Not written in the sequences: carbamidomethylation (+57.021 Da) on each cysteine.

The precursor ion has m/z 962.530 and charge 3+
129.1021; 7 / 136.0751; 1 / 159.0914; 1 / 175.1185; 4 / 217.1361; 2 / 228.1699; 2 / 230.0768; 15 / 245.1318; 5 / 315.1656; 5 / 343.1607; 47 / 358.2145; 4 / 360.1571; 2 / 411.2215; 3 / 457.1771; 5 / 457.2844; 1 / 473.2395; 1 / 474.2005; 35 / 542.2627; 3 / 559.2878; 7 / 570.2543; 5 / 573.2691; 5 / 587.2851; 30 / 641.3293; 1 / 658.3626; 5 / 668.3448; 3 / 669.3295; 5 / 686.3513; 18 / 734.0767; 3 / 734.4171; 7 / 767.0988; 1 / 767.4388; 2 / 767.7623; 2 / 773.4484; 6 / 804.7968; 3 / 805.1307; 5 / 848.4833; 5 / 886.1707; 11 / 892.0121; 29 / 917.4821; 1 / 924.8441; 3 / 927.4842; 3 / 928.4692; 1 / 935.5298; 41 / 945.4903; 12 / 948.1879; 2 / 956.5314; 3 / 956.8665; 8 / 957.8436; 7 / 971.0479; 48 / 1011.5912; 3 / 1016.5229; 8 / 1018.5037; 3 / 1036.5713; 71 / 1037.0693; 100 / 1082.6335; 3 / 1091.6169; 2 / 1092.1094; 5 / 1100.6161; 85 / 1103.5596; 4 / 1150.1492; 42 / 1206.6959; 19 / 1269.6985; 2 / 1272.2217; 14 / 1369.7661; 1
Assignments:
- y1, 175.1185
- y7, 773.4484
- y16^2, 892.0121
- y17^2, 935.5298
- y18^2, 971.0479
- y19^2, 1036.5713
- y20^2, 1100.6161
- y21^2, 1150.1492
- y22^2, 1206.6959
- y23^2, 1272.2217
- y24^3, 886.1707
- b2, 230.0768
- b3, 343.1607
- b4, 474.2005
- b5, 587.2851
- b6, 686.3513
- b8, 945.4903
- b9, 1016.5229
- b10, 1103.5596
- y9-NH3, 1011.5912
- y10-NH3, 1082.6335
- y12-NH3, 1369.7661
- y20-H2O^2, 1091.6169
- y20-NH3^2, 1092.1094
- b4-NH3, 457.1771
- b5-NH3, 570.2543
- b6-H2O, 668.3448
- b6-NH3, 669.3295
- b8-H2O, 927.4842
- b8-NH3, 928.4692
- a3, 315.1656
- a5, 559.2878
- a6, 658.3626
- prec-H2O^3, 956.5314
- int. IM-CO, 217.1361
- int. VK, 228.1699
- int. IM, 245.1318
- int. IML, 358.2145
- int. DIM, 360.1571
- int. IMLV, 457.2844
- int. DIML, 473.2395
- W immonium, 159.0914
- prec-H2O^3 isotope, 956.8665
- y19^2 isotope, 1037.0693
Suggested sequence: NDIMLVKMASPVSITWAVRPLTLSSR (fairly confident)
Modified residues: none; Chemical formula: C128H217N35O36S2; Monoisotopic mass: 2884.5667 Da; Explained intensity: 91%; Bonds covered: 11 of 25; From protein: Kallikrein-11 (KLK11, Q9UBX7); Position in protein: 141-166; Order taken from the database: N1-D2, P11-R19, P20-S25

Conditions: Organism: Homo sapiens. Digestion enzyme: trypsin. Acquired with HCD fragmentation.